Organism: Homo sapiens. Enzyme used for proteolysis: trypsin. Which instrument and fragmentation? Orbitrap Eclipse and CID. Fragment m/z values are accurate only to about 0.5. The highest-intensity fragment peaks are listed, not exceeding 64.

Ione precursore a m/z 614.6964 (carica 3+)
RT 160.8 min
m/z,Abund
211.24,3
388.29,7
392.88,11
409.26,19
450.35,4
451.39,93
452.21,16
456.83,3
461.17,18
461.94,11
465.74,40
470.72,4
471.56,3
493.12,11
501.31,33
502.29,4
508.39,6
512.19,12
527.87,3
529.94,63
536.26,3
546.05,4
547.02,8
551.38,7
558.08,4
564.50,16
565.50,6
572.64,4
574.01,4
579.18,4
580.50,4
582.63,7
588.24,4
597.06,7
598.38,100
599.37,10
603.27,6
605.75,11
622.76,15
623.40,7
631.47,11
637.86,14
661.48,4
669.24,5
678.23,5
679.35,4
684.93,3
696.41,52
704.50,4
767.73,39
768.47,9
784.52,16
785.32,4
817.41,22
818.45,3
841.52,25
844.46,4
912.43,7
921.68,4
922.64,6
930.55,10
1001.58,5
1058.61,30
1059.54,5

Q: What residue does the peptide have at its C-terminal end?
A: Lysine, written K.

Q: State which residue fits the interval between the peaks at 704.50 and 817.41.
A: A gap of 112.91 fits leucine or isoleucine (L/I), residue mass 113.08.

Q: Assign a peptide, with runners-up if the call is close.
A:
1. (tmtpro)-DQVGILAGWFK(tmtpro) [99%]

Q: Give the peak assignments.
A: 451.39 is y1; 598.38 is y2; 784.52 is y3; 392.88 is y3++; 841.52 is y4; 912.43 is y5; 704.50 is b4; 817.41 is b5; 409.26 is b5++; 930.55 is b6; 465.74 is b6++; 1001.58 is b7; 501.31 is b7++; 1058.61 is b8; 529.94 is b8++; 622.76 is b9++; 696.41 is b10++; 452.21 is y1 isotope; 599.37 is y2 isotope; 785.32 is y3 isotope; 818.45 is b5 isotope; 1059.54 is b8 isotope